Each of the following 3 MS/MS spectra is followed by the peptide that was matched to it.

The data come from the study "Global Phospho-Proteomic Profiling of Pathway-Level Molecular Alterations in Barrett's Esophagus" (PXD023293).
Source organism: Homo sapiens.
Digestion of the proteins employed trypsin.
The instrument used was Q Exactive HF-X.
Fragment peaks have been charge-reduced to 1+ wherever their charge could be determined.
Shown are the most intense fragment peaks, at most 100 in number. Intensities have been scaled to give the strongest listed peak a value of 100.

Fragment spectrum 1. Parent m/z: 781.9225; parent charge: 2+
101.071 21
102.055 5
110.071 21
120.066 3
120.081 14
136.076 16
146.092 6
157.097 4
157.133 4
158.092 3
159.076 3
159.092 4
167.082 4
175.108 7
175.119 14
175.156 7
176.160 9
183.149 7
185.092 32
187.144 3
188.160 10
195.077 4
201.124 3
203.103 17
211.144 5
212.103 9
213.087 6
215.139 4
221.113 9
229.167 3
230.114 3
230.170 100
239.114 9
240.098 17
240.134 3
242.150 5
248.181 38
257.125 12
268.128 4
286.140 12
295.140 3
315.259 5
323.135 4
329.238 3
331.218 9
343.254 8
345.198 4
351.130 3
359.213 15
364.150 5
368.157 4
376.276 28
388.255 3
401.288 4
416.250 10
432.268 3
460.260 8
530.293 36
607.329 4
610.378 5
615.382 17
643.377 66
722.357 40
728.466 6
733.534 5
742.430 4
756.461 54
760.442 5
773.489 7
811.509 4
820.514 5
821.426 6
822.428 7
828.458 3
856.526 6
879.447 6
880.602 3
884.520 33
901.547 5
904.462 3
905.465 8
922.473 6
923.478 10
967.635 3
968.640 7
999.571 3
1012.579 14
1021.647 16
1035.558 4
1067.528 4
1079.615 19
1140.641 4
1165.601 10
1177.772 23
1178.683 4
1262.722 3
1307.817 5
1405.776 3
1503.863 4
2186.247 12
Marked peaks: y1 +T (120.066); y2 +T (221.113); b1 +[+229.1629]-W (416.250); b2 +N (530.293); b3 +L (643.377); b4 +L (756.461); b5 +Q (884.520); b6 +Q (1012.579); b7 +Q (1140.641); y1-18 (102.055); y2-18 (203.103); a1 (388.255); a3 (615.382); a4 (728.466); a5 (856.526); imm(Q) (101.071); imm(W) (159.092); intact tag (230.170)
Top hit: [+229.1629]-WNLLQQQTTTT
How sure: confident, 99%
Theoretical neutral mass: 1561.8303 Da; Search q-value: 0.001; Order not shown by the fragments: none

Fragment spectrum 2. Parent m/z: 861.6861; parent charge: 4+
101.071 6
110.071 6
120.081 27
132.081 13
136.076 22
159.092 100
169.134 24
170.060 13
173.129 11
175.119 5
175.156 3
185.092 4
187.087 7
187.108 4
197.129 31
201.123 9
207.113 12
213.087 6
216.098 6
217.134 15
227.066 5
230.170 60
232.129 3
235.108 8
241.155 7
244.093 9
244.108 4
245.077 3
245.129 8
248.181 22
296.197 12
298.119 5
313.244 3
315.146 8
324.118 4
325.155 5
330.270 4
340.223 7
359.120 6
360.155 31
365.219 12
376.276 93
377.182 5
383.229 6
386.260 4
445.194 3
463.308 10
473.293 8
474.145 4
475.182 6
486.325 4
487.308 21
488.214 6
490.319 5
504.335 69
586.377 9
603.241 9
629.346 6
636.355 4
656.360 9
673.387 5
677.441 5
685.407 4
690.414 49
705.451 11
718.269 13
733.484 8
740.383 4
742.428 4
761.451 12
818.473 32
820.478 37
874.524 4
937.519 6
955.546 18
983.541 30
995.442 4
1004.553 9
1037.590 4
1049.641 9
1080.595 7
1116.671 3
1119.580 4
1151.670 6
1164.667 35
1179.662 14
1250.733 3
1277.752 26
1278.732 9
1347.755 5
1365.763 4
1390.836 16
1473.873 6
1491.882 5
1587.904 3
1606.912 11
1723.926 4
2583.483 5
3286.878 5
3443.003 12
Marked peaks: y1 +K[+229.1629] (376.276); y2 +Q (504.335); y3 +W (690.414); y4 +A (761.451); y5 +G (818.473); y6 +W (1004.553); y7 +D (1119.580); b2 +SF (235.108); b4 +IK[+229.1629] (705.451); b5 +D (820.478); b6 +Y (983.541); b7 +P (1080.595); b8 +V (1179.662); b9 +V (1278.732); b10 +S (1365.763); y2-18 (486.325); y2-17 (487.308); y3-17 (673.387); b10-18 (1347.755); a2 (207.113); a6 (955.546); a8 (1151.670); a9 (1250.733); int(PV-28) (169.134); int(SI-28) (173.129); int(DP-28) (185.092); int(VS) (187.108); int(PV) (197.129); int(SI) (201.123); int(DP) (213.087); int(DQ-28) (216.098); int(PF-28) (217.134); int(ED-18) (227.066); int(DQ) (244.093); int(WG) (244.108); int(ED) (245.077); int(PF) (245.129); int(PVV) (296.197); int(WQ) (315.146); int(DQD) (359.120); int(DPF) (360.155); int(PVVS) (383.229); int(SIED) (445.194); int(K[+229.1629]D) (473.293); int(DQDD) (474.145); int(DPFD) (475.182); int(PFDQ) (488.214); int(IK[+229.1629]D) (586.377); int(PFDQD) (603.241); int(K[+229.1629]DY) (636.355); int(PFDQDD) (718.269); imm(Q) (101.071); imm(F) (120.081); imm(Y) (136.076); imm(W) (159.092); intact tag (230.170)
Top hit: SFIK[+229.1629]DYPVVSIEDPFDQDDWGAWQK[+229.1629]
How sure: confident, 99%
Theoretical neutral mass: 3442.7127 Da; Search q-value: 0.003; Order not shown by the fragments: S1-F2, I3-K4, I11-D18

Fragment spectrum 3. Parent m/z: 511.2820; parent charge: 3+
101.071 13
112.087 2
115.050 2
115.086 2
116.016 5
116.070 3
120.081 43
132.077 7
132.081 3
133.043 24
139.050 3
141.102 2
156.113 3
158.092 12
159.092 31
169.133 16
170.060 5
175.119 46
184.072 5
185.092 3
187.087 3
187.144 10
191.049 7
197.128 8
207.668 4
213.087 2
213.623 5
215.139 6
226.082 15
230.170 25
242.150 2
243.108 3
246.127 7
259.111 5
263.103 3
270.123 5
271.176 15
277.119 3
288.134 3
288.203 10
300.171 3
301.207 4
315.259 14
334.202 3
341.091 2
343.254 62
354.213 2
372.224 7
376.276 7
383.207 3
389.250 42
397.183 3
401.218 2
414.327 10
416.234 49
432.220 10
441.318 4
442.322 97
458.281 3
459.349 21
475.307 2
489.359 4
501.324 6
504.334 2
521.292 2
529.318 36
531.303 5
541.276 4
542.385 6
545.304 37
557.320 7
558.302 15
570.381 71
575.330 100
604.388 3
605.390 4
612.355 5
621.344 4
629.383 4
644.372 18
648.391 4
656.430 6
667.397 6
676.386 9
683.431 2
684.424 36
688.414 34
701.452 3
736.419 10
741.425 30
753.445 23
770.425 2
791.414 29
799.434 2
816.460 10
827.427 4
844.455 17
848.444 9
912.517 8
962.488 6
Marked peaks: y1 +R (175.119); y3 +QE (432.220); y4 +I (545.304); y5 +V (644.372); y6 +P (741.425); b1 +[+229.1629]-A (301.207); b2 +D (416.234); b3 +L (529.318); b4 +F (676.386); b5 +D (791.414); y1-17 (158.092); a3 (501.324); a4 (648.391); imm(Q) (101.071); imm(R-17) (112.087); imm(F) (120.081); intact tag (230.170)
Top hit: [+229.1629]-ADLFDPVIQER
How sure: confident, 99%
Theoretical neutral mass: 1530.8245 Da; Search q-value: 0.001; Order not shown by the fragments: Q9-E10